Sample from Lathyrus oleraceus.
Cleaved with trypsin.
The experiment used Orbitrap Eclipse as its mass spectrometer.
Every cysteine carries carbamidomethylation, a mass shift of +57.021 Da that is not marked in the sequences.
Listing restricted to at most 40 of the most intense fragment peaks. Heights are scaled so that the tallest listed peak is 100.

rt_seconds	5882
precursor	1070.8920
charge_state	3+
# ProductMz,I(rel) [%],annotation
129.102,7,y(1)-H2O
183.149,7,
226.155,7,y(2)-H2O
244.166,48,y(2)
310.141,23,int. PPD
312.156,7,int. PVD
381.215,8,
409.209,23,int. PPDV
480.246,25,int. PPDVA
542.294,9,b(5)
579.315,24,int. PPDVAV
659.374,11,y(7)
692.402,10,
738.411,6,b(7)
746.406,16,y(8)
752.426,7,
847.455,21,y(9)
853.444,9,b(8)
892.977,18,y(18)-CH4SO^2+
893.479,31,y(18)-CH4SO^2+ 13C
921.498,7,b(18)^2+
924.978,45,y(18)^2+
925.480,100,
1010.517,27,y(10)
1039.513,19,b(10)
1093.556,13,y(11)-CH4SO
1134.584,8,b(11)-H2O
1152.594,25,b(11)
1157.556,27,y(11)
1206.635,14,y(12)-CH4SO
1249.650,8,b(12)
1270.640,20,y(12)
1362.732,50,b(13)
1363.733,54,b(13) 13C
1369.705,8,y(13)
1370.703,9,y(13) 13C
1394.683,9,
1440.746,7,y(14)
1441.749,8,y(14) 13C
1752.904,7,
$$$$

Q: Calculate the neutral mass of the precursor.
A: M = (m/z − 1.00728) × 3 = 3209.654 Da.

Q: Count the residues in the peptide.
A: Residues: 31.

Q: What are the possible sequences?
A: LGKENPVDADLPLPPDVAVIM(ox)YTSGSTGLPK (99%)

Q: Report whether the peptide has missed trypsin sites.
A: No cut occurred after K3, so the count is 1.